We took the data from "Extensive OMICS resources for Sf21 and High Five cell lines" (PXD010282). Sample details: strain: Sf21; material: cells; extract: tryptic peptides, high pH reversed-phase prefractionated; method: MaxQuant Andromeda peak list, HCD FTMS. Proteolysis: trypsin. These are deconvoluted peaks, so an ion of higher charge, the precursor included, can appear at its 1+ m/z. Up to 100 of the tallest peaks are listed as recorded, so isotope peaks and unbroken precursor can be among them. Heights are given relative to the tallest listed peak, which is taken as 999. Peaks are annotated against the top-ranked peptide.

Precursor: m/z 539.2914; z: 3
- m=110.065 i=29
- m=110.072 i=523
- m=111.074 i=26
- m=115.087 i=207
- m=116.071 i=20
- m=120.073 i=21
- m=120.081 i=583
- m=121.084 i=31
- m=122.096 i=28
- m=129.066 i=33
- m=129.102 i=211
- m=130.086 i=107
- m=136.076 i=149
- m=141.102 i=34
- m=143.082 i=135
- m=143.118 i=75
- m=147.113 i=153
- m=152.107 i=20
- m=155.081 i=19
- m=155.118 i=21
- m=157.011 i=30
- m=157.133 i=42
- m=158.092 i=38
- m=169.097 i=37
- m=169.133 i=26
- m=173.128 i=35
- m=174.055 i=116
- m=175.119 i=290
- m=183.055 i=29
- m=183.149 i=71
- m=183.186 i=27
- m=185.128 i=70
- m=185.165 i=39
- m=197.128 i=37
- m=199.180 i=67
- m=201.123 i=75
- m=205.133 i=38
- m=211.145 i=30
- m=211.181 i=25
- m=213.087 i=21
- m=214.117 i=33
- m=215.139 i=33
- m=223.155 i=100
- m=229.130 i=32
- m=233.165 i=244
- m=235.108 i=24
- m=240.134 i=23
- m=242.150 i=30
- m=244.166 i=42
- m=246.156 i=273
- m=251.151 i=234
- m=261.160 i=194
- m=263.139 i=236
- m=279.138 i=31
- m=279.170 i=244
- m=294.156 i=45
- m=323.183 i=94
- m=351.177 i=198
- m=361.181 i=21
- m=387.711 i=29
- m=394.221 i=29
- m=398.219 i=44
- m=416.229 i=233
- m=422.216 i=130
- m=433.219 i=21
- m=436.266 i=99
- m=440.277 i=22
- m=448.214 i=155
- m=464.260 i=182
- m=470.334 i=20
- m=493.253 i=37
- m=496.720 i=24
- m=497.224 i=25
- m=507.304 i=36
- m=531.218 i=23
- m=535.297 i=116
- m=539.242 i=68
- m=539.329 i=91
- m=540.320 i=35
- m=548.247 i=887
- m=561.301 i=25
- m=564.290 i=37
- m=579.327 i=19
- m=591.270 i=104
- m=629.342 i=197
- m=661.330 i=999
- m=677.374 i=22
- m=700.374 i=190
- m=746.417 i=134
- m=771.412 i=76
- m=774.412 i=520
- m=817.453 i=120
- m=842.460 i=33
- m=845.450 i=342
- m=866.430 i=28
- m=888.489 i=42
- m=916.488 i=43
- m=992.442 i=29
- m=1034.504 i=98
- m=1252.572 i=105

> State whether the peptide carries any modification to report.
No reportable modification.

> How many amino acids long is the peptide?
It contains 15 residues.

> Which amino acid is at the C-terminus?
F, that is, phenylalanine.

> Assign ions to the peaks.
- imm. H, 110.072
- imm. H iso1, 111.074
- int(AA-CO), 115.087
- imm. F, 120.081
- imm. F iso1, 121.084
- int(AG), 129.066
- int(AA), 143.082
- int(IA-CO), 157.133
- int(IA), 185.128
- int(AAA), 214.117
- int(HL-CO), 223.155
- int(HL), 251.151
- y2-H2O, 261.160
- y2, 279.170
- int(GVH), 294.156
- int(GGVH), 351.177
- b6 2+, 387.711
- y3-H2O, 398.219
- y3, 416.229
- b3, 433.219
- b4-NH3, 531.218
- b4, 548.247
- y6, 629.342
- b5, 661.330
- y7, 700.374
- a6, 746.417
- y8, 771.412
- b6, 774.412
- a7, 817.453
- y9, 842.460
- b7, 845.450
- a8, 888.489
- b8, 916.488

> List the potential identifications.
RFEDLIAAAGGVHLF, 99%

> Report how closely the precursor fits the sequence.
Taking 539.2912 as the calculated m/z, the error equals +0.3 ppm.

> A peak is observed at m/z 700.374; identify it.
The peak at m/z 700.374 is assigned to y7, which represents the last 7 residues (AGGVHLF), charge 1+.

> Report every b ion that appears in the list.
b3, b4, b5, b6, b7 and b8.

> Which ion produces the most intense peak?
The peak at m/z 661.330 is the ion b5, which here means the first 5 residues (RFEDL), charge 1+.